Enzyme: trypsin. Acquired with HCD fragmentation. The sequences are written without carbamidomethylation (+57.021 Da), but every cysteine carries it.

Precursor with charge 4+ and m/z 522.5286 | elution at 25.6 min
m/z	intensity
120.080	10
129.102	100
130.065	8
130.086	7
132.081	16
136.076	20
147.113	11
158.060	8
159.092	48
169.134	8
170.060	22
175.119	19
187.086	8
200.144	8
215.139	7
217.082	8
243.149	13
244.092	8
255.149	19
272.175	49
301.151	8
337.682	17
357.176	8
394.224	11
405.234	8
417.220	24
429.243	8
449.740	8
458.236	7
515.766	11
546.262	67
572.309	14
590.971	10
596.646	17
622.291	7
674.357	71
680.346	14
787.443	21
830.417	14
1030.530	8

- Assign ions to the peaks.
  159.092 -> Imm-W; 175.119 -> y1; 217.082 -> int. SE; 243.149 -> b4²⁺; 244.092 -> int. NE; 272.175 -> a2; 301.151 -> int. KGD; 337.682 -> y5²⁺; 357.176 -> int. ELN; 394.224 -> y6²⁺; 417.220 -> y3; 429.243 -> int. KGDK; 449.740 -> y7-H2O²⁺; 515.766 -> y8²⁺; 546.262 -> y4; 572.309 -> y9²⁺; 596.646 -> y15³⁺; 674.357 -> y5; 680.346 -> y11²⁺; 787.443 -> y6; 830.417 -> y14²⁺; 1030.530 -> y8

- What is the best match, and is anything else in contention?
  WIKGDKSELNEIKENQR 99%

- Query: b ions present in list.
  b4.

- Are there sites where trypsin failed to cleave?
  The enzyme failed to cut after K3, K6 and K13, giving a count of 3.

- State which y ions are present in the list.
  y1, y3, y4, y5, y6, y8, y9, y11, y14 and y15.

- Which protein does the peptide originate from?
  Peptidyl-prolyl cis-trans isomerase G (PPIG, Q13427), residues 380 to 396.